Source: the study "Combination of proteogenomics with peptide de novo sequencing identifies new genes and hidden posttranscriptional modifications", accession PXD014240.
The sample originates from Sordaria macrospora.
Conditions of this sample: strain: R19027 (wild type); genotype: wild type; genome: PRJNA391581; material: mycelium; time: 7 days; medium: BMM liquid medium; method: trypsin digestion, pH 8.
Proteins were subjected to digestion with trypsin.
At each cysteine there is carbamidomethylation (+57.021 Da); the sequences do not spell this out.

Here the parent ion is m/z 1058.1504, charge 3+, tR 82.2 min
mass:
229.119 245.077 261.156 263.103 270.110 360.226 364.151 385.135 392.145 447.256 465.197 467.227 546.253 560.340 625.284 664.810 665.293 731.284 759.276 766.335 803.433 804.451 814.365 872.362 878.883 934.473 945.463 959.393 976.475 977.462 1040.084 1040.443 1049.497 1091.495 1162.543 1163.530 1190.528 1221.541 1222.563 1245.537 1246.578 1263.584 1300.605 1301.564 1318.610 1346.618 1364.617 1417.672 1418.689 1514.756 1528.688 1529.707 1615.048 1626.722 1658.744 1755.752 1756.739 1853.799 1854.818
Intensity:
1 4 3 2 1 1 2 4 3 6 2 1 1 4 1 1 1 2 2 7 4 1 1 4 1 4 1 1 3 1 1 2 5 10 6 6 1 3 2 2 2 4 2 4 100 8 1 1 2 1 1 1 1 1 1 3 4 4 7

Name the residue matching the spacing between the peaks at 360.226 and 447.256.
Delta = 87.030; match: serine (S) (residue mass 87.032).

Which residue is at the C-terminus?
Lysine (K).

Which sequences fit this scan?
#1 VETHPSDPLDATTFDEVPGDDMGWLSVNK [0.99]

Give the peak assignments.
ion	m/z
b2	229.12
internal-DE	245.08
y2	261.16
internal-FD	263.10
internal-PGD	270.11
y3	360.23
internal-TFD	364.15
internal-PGDD	385.14
internal-FDE	392.15
y4	447.26
internal-TTFD	465.20
b4	467.23
b10^2+	546.25
y5	560.34
internal-PSDPLD	625.28
b7	766.34
y7	803.43
y8	934.47
b9	976.48
y9	1049.50
b10	1091.50
b11	1162.54
y11	1221.54
b12	1263.58
y12-18	1300.61
y12-17	1301.56
y12	1318.61
b13-18	1346.62
b13	1364.62
y13	1417.67
y14-18	1528.69
y14-17	1529.71
b15	1626.72
b16	1755.75
b17	1854.82

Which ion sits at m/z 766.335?
The ion b7 gives the peak at m/z 766.335; it corresponds to the first 7 residues (VETHPSD), charge 1+.

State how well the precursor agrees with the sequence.
Theoretical m/z 1058.1520; mass error -1.5 ppm.